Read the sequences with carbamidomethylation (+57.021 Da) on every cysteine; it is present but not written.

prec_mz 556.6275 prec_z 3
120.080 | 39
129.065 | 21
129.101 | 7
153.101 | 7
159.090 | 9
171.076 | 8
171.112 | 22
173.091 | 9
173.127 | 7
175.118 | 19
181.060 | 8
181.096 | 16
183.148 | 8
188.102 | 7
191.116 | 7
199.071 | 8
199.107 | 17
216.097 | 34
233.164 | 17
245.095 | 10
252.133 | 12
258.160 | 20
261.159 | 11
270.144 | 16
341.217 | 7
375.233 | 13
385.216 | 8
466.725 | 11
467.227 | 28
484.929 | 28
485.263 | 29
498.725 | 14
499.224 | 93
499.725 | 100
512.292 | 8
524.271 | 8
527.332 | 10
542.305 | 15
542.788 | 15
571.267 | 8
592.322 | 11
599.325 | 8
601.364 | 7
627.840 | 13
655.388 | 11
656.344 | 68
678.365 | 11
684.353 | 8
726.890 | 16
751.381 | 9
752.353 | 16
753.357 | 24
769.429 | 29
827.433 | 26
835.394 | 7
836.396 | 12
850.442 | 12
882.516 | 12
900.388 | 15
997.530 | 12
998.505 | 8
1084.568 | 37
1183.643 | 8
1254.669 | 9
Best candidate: TNPTAVSDLIGSHVTR
Confidence in the match: 99%
Modified residues: none
Theoretical neutral mass: 1666.8638 Da
Precursor mass error: -1.9 ppm
Cleavages seen: 13 of 15
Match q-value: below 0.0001
Protein: HECT domain-containing protein (herc-1, Q9BL11)
Protein positions: 284-299
Neutral mass: 1666.861 Da
Residues whose order the peaks leave open: T1-N2, V14-T15
Peak annotations:
175.118,y1
188.102,a2
199.071,b2-NH3
216.097,b2
252.133,int(PTA-H2O)
270.144,int(PTA)
375.233,y3
385.216,y7^2+
467.227,b5-H2O
484.929,y14^3+
485.263,y14^3+ 13C
512.292,y4
542.788,y10^2+
571.267,int(PTAVSD)
592.322,y11^2+
599.325,y5
627.840,y12^2+
656.344,y6
678.365,y13^2+
726.890,y14^2+
769.429,y7
882.516,y8
997.530,y9
1084.568,y10
1183.643,y11
1254.669,y12

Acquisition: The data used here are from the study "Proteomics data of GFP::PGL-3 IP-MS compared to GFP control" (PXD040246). The biological source of the sample is Caenorhabditis elegans. The sample: material: embryos; treatment: heat stress (26 °C); extract: GFP-Trap immunoprecipitation. Protease: trypsin. Instrument = Orbitrap Exploris 480; fragmentation = HCD.